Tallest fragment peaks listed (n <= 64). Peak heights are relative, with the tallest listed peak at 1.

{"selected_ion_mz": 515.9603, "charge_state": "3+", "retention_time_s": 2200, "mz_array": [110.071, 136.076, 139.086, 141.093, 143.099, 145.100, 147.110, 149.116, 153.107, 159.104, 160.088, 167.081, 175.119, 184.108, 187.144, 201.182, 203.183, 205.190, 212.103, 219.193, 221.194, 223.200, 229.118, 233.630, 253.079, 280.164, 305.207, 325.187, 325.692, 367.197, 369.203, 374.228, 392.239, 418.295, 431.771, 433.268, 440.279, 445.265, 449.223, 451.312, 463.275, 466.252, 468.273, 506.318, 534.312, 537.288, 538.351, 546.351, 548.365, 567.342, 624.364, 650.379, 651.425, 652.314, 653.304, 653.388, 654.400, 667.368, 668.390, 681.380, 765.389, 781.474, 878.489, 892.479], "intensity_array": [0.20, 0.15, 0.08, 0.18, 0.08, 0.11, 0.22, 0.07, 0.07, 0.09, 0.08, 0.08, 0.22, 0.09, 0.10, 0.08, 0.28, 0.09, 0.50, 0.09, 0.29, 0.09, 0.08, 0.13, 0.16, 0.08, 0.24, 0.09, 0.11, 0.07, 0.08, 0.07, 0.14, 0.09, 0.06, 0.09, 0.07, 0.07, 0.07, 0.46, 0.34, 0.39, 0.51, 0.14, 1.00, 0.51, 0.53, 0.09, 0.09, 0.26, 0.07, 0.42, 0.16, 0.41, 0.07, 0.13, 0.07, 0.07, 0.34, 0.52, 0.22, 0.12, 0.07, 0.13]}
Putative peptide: (itraq8)-YVTIIDAPGHR (prob. 0.99)
PTMs: an iTRAQ 8-plex tag on the N-terminus
Elemental formula: C63[13C]7H112N19[15N]O19
Monoisotopic mass: 1544.8618 Da
Cleavages seen: 9 of 10
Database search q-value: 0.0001
Neutral mass: 1544.859 Da
Cleavage: one end was not made by the enzyme
Ions assigned: 537.288 = y5, 468.273 = b1, 650.379 = b3-H2O, 652.314 = y6, 466.252 = y4, 668.390 = b3, 567.342 = b2, 765.389 = y7, 175.119 = y1, 110.071 = H immonium, 136.076 = Y immonium, 233.630 = y4(2+), 781.474 = b4, 369.203 = y3, 449.223 = y4-NH3, 440.279 = a1, 878.489 = y8

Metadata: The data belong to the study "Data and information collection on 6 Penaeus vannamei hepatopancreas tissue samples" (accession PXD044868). Source organism: Penaeus vannamei. Sample conditions: material: hepatopancreas; treatment: white spot syndrome virus infection; time: 12 h post infection. Protein digestion was performed with trypsin. Instrument for these spectra: Q Exactive HF.